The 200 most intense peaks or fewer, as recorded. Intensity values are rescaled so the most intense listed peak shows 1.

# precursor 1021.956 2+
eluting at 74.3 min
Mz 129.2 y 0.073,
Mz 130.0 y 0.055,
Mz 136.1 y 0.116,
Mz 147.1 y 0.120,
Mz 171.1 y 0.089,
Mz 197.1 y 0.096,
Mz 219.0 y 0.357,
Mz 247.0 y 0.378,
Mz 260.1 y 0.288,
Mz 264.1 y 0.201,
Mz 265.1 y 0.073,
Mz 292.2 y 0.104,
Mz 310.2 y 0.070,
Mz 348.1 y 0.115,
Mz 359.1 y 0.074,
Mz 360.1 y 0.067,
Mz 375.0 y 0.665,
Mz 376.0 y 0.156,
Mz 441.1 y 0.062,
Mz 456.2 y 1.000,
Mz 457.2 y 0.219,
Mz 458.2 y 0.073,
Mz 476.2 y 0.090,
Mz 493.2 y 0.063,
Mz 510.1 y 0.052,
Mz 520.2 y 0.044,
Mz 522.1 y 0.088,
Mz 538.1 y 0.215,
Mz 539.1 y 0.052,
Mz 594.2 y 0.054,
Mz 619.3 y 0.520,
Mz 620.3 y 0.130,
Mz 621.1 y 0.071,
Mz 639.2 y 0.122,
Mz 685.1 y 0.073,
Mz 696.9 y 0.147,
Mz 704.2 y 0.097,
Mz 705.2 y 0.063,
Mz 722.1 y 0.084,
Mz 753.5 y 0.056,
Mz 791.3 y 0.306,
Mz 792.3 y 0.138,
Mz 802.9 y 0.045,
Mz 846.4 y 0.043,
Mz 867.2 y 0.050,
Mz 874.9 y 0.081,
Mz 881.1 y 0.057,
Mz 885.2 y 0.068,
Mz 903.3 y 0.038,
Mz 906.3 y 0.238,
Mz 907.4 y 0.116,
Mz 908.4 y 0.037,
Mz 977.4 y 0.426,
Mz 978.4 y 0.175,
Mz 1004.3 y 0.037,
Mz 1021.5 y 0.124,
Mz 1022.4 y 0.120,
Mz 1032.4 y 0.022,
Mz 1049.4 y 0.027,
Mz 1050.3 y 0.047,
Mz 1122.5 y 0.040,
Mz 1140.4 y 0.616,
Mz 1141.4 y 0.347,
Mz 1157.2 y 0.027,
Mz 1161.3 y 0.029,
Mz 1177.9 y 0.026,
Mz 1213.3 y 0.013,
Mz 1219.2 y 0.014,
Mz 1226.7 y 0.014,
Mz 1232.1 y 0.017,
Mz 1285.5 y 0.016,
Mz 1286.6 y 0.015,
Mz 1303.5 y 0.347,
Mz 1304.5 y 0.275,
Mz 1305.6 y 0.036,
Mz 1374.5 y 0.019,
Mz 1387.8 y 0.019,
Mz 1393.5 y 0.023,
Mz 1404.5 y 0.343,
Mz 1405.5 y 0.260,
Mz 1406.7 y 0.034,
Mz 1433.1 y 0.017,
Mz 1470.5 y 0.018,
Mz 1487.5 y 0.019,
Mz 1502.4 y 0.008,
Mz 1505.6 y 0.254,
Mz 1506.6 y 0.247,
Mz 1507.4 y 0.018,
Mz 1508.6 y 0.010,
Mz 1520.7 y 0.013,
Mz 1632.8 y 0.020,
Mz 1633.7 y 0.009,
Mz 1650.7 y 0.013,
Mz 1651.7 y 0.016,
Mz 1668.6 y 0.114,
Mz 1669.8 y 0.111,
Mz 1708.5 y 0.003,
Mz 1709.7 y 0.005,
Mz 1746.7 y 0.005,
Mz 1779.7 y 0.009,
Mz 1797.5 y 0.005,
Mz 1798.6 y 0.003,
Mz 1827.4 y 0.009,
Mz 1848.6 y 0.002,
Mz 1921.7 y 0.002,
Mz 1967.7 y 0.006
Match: DMQYTTYYADGDYPVIK (prob. 0.99)
PTMs: none | Elemental formula: C93H131N19O31S | Calculated monoisotopic mass: 2041.8979 Da | Intensity explained: 76% | Residues whose order the peaks leave open: D1-M2, G11-D12
Assignments:
- y1-H2O, 129.2
- imm Y, 136.1
- y1, 147.1
- a2, 219.0
- b2, 247.0
- y2, 260.1
- y3, 359.1
- b3, 375.0
- b3 isotope, 376.0
- y4, 456.2
- y4 isotope, 457.2
- a4, 510.1
- b4-H2O, 520.2
- b4, 538.1
- b4 isotope, 539.1
- y5, 619.3
- y5 isotope, 620.3
- b5, 639.2
- b6-H2O, 722.1
- y13++, 753.5
- y7, 791.3
- y7 isotope, 792.3
- b7-H2O, 885.2
- b7, 903.3
- y8, 906.3
- y8 isotope, 907.4
- y9, 977.4
- y9 isotope, 978.4
- b8-NH3, 1049.4
- y10-H2O, 1122.5
- y10, 1140.4
- y10 isotope, 1141.4
- y11-H2O, 1285.5
- y11, 1303.5
- y11 isotope, 1304.5
- y12, 1404.5
- y12 isotope, 1405.5
- y13, 1505.6
- y13 isotope, 1506.6
- y14-H2O, 1650.7
- y14, 1668.6
- y14 isotope, 1669.8

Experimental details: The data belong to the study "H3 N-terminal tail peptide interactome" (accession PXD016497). This sample is of Xenopus laevis origin. Recorded for this sample: material: egg extract; extract: biotinylated H3.3 N-terminal tail peptide pull-down, streptavidin beads. Proteolytic enzyme: trypsin. Fragmentation was carried out by HCD, with Orbitrap Fusion as the instrument. Fragments were measured at unit resolution, so match them within 0.5 m/z.